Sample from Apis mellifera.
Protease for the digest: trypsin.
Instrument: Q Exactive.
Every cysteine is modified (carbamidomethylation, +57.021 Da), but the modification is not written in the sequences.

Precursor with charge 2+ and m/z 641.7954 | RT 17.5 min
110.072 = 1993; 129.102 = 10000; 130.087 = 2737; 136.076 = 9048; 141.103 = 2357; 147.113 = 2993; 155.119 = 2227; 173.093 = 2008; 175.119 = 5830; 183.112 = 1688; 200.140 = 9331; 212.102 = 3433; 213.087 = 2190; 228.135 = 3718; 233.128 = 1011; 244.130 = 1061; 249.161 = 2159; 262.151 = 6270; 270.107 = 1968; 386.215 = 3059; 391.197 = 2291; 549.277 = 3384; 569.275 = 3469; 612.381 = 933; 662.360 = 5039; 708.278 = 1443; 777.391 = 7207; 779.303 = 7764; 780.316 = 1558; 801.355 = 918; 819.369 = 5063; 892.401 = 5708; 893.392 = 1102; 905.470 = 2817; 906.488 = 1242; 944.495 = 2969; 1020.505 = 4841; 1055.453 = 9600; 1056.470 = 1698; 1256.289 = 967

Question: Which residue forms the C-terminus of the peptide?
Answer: R (arginine).

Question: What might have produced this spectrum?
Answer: NIYIANCGDSR - 99%

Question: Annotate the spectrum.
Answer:
  1055.453 y9
  200.140 a2
  136.076 Y immonium
  779.303 y7
  262.151 y2
  175.119 y1
  892.401 y8
  228.135 b2
  391.197 b3
  708.278 y6
Looks chimeric with: YPDKDIYPNR [z=2] - y3 386.215, y4 549.277, y5 662.360, y6 777.391, y8 1020.505